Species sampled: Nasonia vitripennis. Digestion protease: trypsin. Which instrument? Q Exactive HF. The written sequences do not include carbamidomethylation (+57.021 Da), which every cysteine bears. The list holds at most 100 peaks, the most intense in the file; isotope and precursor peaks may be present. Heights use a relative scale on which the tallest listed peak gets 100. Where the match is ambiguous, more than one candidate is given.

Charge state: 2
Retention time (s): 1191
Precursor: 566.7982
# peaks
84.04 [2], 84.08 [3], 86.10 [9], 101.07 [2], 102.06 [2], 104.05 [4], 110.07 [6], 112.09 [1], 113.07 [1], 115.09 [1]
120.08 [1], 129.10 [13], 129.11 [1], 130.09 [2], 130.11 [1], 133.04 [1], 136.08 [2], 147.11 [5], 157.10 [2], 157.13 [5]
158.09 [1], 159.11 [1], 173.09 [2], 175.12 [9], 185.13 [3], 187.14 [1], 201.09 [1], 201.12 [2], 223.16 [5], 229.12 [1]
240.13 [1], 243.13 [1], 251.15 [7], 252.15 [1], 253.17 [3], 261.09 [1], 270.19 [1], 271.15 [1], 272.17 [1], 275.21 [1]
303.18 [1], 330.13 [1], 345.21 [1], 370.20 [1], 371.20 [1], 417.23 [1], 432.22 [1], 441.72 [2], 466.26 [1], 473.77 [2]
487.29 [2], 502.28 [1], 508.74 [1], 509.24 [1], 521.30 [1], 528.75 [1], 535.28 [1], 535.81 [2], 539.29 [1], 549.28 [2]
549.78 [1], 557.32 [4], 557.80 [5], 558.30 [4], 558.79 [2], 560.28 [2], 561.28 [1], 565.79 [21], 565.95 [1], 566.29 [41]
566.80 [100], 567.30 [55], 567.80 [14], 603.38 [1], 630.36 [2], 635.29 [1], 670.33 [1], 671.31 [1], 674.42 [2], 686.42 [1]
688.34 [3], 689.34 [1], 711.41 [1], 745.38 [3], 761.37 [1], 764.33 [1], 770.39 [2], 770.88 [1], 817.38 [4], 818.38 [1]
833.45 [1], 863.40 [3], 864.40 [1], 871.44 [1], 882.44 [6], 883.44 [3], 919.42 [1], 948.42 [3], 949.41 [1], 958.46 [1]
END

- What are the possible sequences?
  IRVENVCSR
Est. probability: 0.99
Other possibilities: none found

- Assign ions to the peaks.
  imm E-H2O 84.04
imm L/I 86.10
imm E 102.06
imm R-NH3 112.09
imm R 129.11
imm C(cam) 133.04
y1-NH3 158.09
y1 175.12
b2-NH3 253.17
b2 270.19
precursor 2+ 566.80
precursor 2+ 13C 567.30
precursor 2+ 13C2 567.80
y5 635.29
b6 711.41
y6 764.33
y7 863.40
y7 13C 864.40
b7 871.44
b8 958.46

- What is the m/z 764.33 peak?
  Ion y6 is the peak at m/z 764.33: the last 6 residues (ENVCSR), charge 1+.

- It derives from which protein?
  Diphthine--ammonia ligase (100116698, A0A7M7HJC8), residues 120 to 128.

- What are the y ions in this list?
  y1, y5, y6 and y7.